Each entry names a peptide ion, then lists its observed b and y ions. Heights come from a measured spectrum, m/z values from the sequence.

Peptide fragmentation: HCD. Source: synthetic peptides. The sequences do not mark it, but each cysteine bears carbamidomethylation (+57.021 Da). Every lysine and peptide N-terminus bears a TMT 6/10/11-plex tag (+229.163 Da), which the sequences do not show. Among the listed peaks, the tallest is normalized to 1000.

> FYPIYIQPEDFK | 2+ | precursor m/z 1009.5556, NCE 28
376.276 (140) "y1+"
377.239 (480) "b1+"
523.344 (680) "y2+"
540.302 (1000) "b2+"
637.355 (40) "b3+"
638.371 (90) "y3+"
739.908 (50) "y10++"
750.439 (190) "b4+"
821.440 (90) "y11++"
864.466 (470) "y5+"
913.502 (150) "b5+"
992.525 (170) "y6+"
1026.586 (170) "b6+"
1105.609 (90) "y7+"
1154.645 (170) "b7+"
1268.672 (70) "y8+"
1380.740 (10) "b9+"
1381.756 (30) "y9+"
1478.809 (150) "y10+"
1495.767 (50) "b10+"
1641.873 (20) "y11+"

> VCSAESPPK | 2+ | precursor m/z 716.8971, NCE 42
329.239 (470) "b1+"
376.276 (960) "y1+"
473.328 (490) "y2+"
489.269 (250) "b2+"
570.381 (1000) "y3+"
576.301 (300) "b3+"
647.338 (260) "b4+"
657.413 (360) "y4+"
776.381 (600) "b5+"
786.456 (70) "y5+"
857.493 (60) "y6+"
863.413 (360) "b6+"
944.525 (60) "y7+"
960.466 (40) "b7+"
1104.556 (80) "y8+"

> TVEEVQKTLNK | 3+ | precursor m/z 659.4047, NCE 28
331.218 (850) "b1+"
376.276 (620) "y1+"
430.286 (460) "b2+"
490.319 (780) "y2+"
531.358 (480) "y5++"
559.329 (720) "b3+"
595.387 (420) "y6++"
603.403 (620) "y3+"
636.882 (700) "b7++"
644.921 (670) "y7++"
687.406 (590) "b8++"
688.371 (1000) "b4+"
704.450 (910) "y4+"
709.443 (470) "y8++"
743.948 (300) "b9++"
773.964 (550) "y9++"
787.440 (550) "b5+"
800.969 (470) "b10++"
823.498 (780) "y10++"
915.498 (430) "b6+"
1061.708 (200) "y5+"
1189.767 (140) "y6+"
1373.804 (70) "b8+"
1546.921 (40) "y9+"

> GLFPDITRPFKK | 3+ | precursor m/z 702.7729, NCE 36
287.192 (130) "b1+"
376.276 (290) "y1+"
400.276 (260) "b2+"
547.344 (330) "b3+"
565.332 (120) "b8++"
567.382 (40) "y5++"
674.447 (1000) "y7++"
759.424 (580) "b5+"
780.487 (360) "y9++"
854.022 (180) "y10++"
866.022 (40) "b11++"
872.508 (60) "b6+"
910.564 (80) "y11++"
977.655 (260) "y4+"
1559.967 (40) "y9+"

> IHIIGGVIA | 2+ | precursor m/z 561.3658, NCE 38
203.139 (270) "y2+"
343.254 (130) "b1+"
353.744 (100) "b4++"
382.255 (160) "b5++"
410.766 (540) "b6++"
460.300 (20) "b7++"
480.313 (1000) "b2+"
593.397 (430) "b3+"
706.481 (80) "b4+"
763.503 (30) "b5+"
820.524 (190) "b6+"
919.593 (50) "b7+"

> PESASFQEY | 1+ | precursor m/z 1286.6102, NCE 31
182.081 (20) "y1+"
456.266 (640) "b2+"
543.298 (620) "b3+"
614.335 (770) "b4+"
701.367 (1000) "b5+"
848.435 (620) "b6+"
976.494 (830) "b7+"
1105.536 (790) "b8+"

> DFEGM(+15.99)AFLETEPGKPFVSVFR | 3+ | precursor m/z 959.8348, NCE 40
175.119 (551) "y1+"
322.187 (133) "y2+"
345.197 (979) "b1+"
421.256 (92) "y3+"
492.266 (398) "b2+"
508.288 (235) "y4+"
604.871 (61) "y8++"
607.356 (102) "y5+"
621.308 (612) "b3+"
633.382 (41) "y9++"
678.330 (827) "b4+"
681.908 (1000) "y10++"
746.430 (102) "y11++"
754.425 (71) "y6+"
796.954 (133) "y12++"
825.365 (275) "b5+"
851.477 (979) "y7+"
861.475 (51) "y13++"
896.402 (377) "b6+"
918.017 (41) "y14++"
991.551 (51) "y15++"
1027.070 (71) "y16++"
1043.471 (173) "b7+"
1156.555 (31) "b8+"
1193.619 (31) "y19++"
1265.757 (112) "y9+"
1362.810 (745) "y10+"
1491.852 (71) "y11+"
1592.900 (112) "y12+"
1721.942 (71) "y13+"
1835.026 (41) "y14+"